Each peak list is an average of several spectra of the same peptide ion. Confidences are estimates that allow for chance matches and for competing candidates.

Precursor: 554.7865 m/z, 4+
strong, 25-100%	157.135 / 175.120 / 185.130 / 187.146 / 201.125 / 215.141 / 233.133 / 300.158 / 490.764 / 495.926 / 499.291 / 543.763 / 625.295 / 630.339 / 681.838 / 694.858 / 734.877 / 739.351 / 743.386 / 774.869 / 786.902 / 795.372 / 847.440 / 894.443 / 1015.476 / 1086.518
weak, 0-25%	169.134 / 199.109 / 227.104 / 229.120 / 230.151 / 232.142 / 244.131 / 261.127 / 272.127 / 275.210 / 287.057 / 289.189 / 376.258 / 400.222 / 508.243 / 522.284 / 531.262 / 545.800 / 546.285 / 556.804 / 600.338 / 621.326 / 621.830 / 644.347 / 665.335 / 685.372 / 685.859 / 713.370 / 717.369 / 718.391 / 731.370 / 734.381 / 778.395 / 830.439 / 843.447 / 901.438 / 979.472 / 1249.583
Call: MKN[+0.9840]GVISPEFDENGRPLRR, 90%
PTMs: deamidation on N3; Chemical formula: C94H154N30O30S; Theoretical neutral mass: 2215.1168 Da; Bond coverage: 8 of 18; Order not fixed by the main ion series: M1-V5, E12-R18
Annotated peaks:
y1 175.120
internal N[+0.9840]GV 272.127
internal KN[+0.9840]GV 400.222
y12^3 495.926
y8^2 499.291
b5 531.262
y9^2 556.804
y10-H2O^2 621.326
y10-NH3^2 621.830
y10^2 630.339
b6 644.347
y11-H2O^2 685.859
y11^2 694.858
b7-H2O 713.370
b7 731.370
y12-H2O^2 734.381
y12-NH3^2 734.877
y12^2 743.386
y13-NH3^2 778.395
y13^2 786.902
y14^2 843.447

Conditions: Sample: Escherichia coli. Fragment ions were generated by HCD.